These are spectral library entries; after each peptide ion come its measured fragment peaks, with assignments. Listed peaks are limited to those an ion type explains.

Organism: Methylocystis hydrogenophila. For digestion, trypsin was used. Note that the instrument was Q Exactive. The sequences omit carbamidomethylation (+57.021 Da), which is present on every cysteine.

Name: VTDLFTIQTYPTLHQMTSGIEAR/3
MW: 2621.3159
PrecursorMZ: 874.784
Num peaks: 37
183.113 11 b2-H2O
201.123 26 b2
229.118 12 internal-DL
242.150 13 internal-IQ
246.156 24 y2
298.141 32 b3-H2O
316.150 71 b3
330.166 21 internal-TDL
401.241 22 a4
429.237 18 b4
477.233 14 internal-TDLF
548.306 11 a5
558.290 12 b5-H2O
565.275 16 y10^2
576.298 12 b5
659.336 11 b6-H2O
720.867 65 y13^2
733.382 20 y7
802.399 25 y14^2
802.899 29 y14^2 iso1
852.923 23 y15^2
853.422 28 y15^2 iso1
864.427 24 y8
907.944 20 y16-H2O^2
908.446 58 y16-NH3^2
916.951 33 y16^2
973.492 35 y17^2
992.477 35 y9
1024.019 37 y18^2
1024.521 57 y18^2 iso1
1097.550 27 y19^2
1098.057 41 y19^2 iso1
1129.541 46 y10
1242.617 12 y11
1440.727 100 y13
1603.790 13 y14
1704.837 15 y15
Confidence in the match: 90%

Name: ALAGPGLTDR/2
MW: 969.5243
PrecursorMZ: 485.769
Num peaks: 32
70.066 23 P immonium
74.061 2 T immonium
86.097 79 L/I immonium
101.071 3 internal-AG-CO
112.087 1 R-NH3 immonium
127.087 5 internal-GP-CO
129.066 4 internal-AG
155.082 7 internal-GP
157.134 100 a2
175.119 19 y1
185.128 65 b2
212.103 2 internal-GPG
217.082 2 internal-TD
242.150 3 internal-LAG
256.165 9 b3
268.166 2 internal-PGL
283.140 2 internal-AGPG
285.192 2 a4
290.145 2 y2
313.187 4 b4
329.679 60 y6^2
349.185 3 y7-H2O^2
358.190 12 y7^2
391.193 10 y3
393.707 2 y8^2
476.763 2 precursor-H2O^2
504.278 5 y4
561.299 16 y5
658.351 33 y6
715.373 43 y7
769.385 2 y8-NH3
786.410 67 y8
Confidence in the match: 99%